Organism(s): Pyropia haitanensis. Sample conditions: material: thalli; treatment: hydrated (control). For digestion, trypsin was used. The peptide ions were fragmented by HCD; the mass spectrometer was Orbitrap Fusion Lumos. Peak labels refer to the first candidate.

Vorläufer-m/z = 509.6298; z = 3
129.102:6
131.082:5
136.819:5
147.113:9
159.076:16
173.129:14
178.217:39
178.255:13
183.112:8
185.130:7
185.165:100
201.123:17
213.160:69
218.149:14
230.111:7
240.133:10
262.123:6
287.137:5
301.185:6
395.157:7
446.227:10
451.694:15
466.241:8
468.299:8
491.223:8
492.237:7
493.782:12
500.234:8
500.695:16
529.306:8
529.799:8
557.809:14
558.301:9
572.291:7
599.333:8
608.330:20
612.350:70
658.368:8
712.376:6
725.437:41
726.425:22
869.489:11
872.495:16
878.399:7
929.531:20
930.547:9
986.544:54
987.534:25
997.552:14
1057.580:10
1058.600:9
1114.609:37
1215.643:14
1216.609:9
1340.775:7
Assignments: 147.113 is y1 +K; 218.149 is y2 +A; 468.299 is y4 +HL; 612.350 is y6 +GS; 725.437 is y7 +I; 872.495 is y8 +F; 929.531 is y9 +G; 986.544 is y10 +G; 493.782 is y10++; 1057.580 is y11 +A; 1114.609 is y12 +G; 557.809 is y12++; 1215.643 is y13 +T; 608.330 is y13++; 213.160 is b2 +VL; 129.102 is y1-H2O; 201.123 is y2-NH3; 599.333 is y13-H2O++; 185.165 is a2; 131.082 is internal TG-CO; 159.076 is internal TG; 185.130 is internal LA; 287.137 is internal TGAG
Interpretation: VLVTGAGGFIGSHLAK
Estimated confidence: 99%
PTMs: none
Elemental formula: C70H115N19O19
Theoretical neutral mass: 1525.8617 Da
Cleavages seen: 12 of 15
Protein match: Uncharacterized protein (I4F81_004371, A0ACC3BVT1)
Residues: 8-23
Neutral mass: 1525.868 Da
Residues whose order the peaks leave open: V1-L2, G11-S12, H13-L14